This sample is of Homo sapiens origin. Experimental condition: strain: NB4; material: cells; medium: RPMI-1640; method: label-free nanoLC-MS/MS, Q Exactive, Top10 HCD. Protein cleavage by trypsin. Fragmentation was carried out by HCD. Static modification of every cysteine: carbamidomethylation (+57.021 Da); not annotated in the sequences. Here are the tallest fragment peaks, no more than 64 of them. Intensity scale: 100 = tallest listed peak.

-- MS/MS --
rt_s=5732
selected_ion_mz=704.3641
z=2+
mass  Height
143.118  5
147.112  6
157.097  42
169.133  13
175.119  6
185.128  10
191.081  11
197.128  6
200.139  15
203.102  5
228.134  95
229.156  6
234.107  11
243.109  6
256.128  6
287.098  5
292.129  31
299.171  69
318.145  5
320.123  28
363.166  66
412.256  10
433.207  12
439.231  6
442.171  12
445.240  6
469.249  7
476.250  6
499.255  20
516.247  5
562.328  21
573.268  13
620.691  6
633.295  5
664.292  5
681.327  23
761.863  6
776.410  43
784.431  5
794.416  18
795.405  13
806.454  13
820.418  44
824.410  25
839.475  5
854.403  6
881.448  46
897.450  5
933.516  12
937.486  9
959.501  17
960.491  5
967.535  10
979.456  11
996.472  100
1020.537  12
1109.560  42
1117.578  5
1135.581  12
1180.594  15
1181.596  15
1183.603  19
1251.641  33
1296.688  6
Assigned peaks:
mz,ion
157.097,b1
175.119,y1
185.128,int AI
200.139,a2
228.134,b2
243.109,int NQ
292.129,int QY
299.171,b3
412.256,b4
439.231,y3
681.327,y5
776.410,y6-H2O
794.416,y6
824.410,b8-NH3
881.448,y7
979.456,y8-NH3
996.472,y8
1109.560,y9
1180.594,y10
1181.596,y10 isotope
1251.641,y11
Proposed peptides:
1) (carb)-IAAIDSLNQYTR, probability 99%
Mods: carbamylation on the N-terminus | Elemental formula: C60H98N18O21 | Theoretical neutral mass: 1406.7154 Da | Protein match: Kynurenine--oxoglutarate transaminase 3 (KYAT3, Q6YP21) | Location: 88-99 | Taxon: Homo sapiens | Measured neutral mass: 1406.714 Da